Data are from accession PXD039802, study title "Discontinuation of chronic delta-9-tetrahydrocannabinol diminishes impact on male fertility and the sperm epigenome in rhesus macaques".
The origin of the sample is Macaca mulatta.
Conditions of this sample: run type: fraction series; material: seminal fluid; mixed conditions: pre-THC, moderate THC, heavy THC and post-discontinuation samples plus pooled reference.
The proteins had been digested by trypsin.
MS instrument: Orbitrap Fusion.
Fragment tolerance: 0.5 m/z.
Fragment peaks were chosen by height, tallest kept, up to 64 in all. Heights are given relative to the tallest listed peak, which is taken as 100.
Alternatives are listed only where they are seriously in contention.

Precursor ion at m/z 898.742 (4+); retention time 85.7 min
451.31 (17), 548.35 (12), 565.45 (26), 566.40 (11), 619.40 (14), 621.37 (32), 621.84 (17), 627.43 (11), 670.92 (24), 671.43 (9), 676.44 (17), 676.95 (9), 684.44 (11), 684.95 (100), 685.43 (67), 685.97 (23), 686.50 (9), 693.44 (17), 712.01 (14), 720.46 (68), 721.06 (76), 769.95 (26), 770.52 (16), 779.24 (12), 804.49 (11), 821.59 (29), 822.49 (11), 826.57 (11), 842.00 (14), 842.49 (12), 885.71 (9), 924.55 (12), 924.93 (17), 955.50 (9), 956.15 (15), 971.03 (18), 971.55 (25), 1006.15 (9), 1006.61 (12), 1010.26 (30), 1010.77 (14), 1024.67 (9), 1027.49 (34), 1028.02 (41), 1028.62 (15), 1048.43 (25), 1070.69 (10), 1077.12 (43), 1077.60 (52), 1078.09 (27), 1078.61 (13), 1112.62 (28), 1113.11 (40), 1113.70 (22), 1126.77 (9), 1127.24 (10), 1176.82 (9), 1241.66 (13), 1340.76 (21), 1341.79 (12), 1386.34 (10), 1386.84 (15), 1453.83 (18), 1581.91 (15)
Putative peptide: [TMTpro]-TQGGSQTNYVLQTEELVAN[Deamidated]K[TMTpro]QQNK[TMTpro], likely, 80%; [TMTpro]-TQGGSQTNYVLQTEELVANK[TMTpro]Q[Deamidated]QNK[TMTpro], long shot, 10%
The fragments leave the site open.
Neutral mass: 3590.939 Da
Peaks accounted for for the first candidate: y_6^2+ (684.95) | y_7^2+ (720.46) | b_17^2+ (1077.12) | b_16^2+ (1028.02) | b_9^2+ (621.37) | y_4 (821.59) | b_18^2+ (1112.62) | y_2 (565.45) | b_10 (1340.76) | b_11 (1453.83) | b_15^2+ (971.03) | y_3 (693.44) | y_1 (451.31) | y_3-NH3 (676.44) | b_12 (1581.91) | b_13^2+ (842.00) | b_9 (1241.66) | b_10 iso1 (1341.79) | y_9^2+ (826.57) | y_5^2+ (627.43) | y_2 iso1 (566.40) | y_4 iso1 (822.49) | y_4-NH3 (804.49) | b_20^2+ (1386.34) | y_14^2+ (1126.77) | y_12^2+ (1006.15)